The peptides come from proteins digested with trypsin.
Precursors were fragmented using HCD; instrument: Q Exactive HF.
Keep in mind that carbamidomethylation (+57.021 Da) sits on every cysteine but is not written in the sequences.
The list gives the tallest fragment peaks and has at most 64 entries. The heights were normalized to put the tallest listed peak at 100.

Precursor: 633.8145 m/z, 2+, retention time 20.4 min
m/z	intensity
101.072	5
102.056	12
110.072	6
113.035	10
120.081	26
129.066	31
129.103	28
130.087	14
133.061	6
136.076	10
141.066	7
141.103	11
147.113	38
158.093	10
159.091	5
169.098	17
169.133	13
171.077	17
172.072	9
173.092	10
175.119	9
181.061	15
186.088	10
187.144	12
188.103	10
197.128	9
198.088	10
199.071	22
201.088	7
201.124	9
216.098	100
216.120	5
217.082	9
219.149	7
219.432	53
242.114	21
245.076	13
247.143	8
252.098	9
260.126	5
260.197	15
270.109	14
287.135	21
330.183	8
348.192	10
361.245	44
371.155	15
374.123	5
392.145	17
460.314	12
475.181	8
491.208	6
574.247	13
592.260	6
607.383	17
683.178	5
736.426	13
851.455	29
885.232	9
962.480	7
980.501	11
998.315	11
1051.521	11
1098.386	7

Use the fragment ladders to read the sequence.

Neutral mass 1265.614 Da (precursor m/z 633.8145, 2+).

In the y series, reading runs from the C-terminus and begins at water plus a proton (19.018):
y1 147.113: +128.095 = K
y2 260.197: +113.084 = L/I
y3 361.245: +101.048 = T
y4 460.314: +99.069 = V
y5 607.383: +147.069 = F
y6 736.426: +129.043 = E
y7 851.455: +115.029 = possibly D
y8 980.501: +129.046 = E
y9 1051.521: +71.020 = A
The last y ion falls 215.10 short of MH+, which corresponds to tentatively N + T, or Q + S, order unknown

b ions: N-terminus first, starting mass one proton (1.007):
b2 216.098: +215.091 = tentatively N + T, or Q + S, order unknown
b3 287.135: +71.037 = A

Together the steps give [215.091 Da]AE[115.029 Da]EFVTLK, with each open stretch written as its mass. L = Leu or Ile.

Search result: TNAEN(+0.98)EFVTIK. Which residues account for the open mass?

TN accounts for the 215.091 gap (calc. 215.091).
N(+0.98) accounts for the 115.029 gap (calc. 115.027).
Total: 1265.614 Da calculated, 1265.614 Da from the precursor.

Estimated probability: 0.99
Fragment assignments:
147.113  y1
260.197  y2
361.245  y3
460.314  y4
607.383  y5
736.426  y6
851.455  y7
980.501  y8
1051.521  y9
216.098  b2
287.135  b3
129.103  y1-H2O
130.087  y1-NH3
962.480  y8-H2O
198.088  b2-H2O
199.071  b2-NH3
270.109  b3-NH3
188.103  a2
158.093  NA-CO internal
173.092  AE-CO internal
186.088  NA internal
201.088  AE internal
201.124  VT internal
217.082  EN(+0.98)-CO internal
219.149  FV-CO internal
245.076  EN(+0.98) internal
247.143  FV internal
330.183  FVT-H2O internal
348.192  FVT internal
374.123  EN(+0.98)E internal
392.145  N(+0.98)EF internal
102.056  E immonium
120.081  F immonium